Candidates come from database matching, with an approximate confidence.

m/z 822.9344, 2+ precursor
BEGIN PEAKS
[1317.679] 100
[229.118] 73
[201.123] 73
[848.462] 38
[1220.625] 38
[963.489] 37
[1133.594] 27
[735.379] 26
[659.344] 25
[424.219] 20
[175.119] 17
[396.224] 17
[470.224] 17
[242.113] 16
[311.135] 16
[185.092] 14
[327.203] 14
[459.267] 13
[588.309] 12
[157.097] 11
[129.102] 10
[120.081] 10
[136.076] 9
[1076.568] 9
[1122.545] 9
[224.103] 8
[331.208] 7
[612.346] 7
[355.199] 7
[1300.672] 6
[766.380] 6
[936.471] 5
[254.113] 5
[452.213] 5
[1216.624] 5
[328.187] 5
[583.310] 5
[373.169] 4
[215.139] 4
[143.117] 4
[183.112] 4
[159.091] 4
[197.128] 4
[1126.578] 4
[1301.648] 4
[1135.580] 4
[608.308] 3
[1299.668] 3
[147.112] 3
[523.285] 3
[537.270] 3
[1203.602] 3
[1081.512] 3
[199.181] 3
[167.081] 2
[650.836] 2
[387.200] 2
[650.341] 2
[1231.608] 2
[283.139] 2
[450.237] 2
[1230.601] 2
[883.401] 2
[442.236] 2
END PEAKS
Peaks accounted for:
| m/z | ion |
|---|---|
| 175.119 | y1 +R |
| 331.208 | y3 +GV |
| 459.267 | y4 +Q |
| 588.309 | y5 +E |
| 735.379 | y6 +F |
| 848.462 | y7 +L |
| 963.489 | y8 +D |
| 1076.568 | y9 +L |
| 1133.594 | y10 +G |
| 1220.625 | y11 +S |
| 1317.679 | y12 +P |
| 659.344 | y12(2+) |
| 229.118 | b2 +DL |
| 328.187 | b3 +V |
| 442.236 | y4-NH3 |
| 1203.602 | y11-NH3 |
| 1299.668 | y12-H2O |
| 650.341 | y12-H2O(2+) |
| 650.836 | y12-NH3(2+) |
| 201.123 | a2 |
| 129.102 | int(GV-CO) |
| 157.097 | int(GV) |
| 167.081 | int(PS-H2O) |
| 185.092 | int(PS) |
| 197.128 | int(VP) |
| 224.103 | int(PSG-H2O) |
| 242.113 | int(PSG) |
| 355.199 | int(PSGL) |
| 373.169 | int(SGLD) |
| 470.224 | int(PSGLD) |
| 583.310 | int(PSGLDL) |
| 120.081 | F immonium |
Assignment: DLVPSGLDLFEQGVR - 99%
Precursor mass error: +1.4 ppm
Share of listed intensity explained: 77%
Bond coverage: 12 of 14
Protein match: Sulfide:quinone oxidoreductase, mitochondrial (DPMN_095650, A0A9D4L8D2)
Taxon: Dreissena polymorpha
Measured neutral mass: 1643.854 Da
Stretches of unproven order: D1-L2, G13-V14

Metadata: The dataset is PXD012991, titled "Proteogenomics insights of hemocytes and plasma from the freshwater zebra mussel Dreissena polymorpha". Material from Dreissena polymorpha was analysed. The digest was prepared with trypsin. Data acquired on Q Exactive.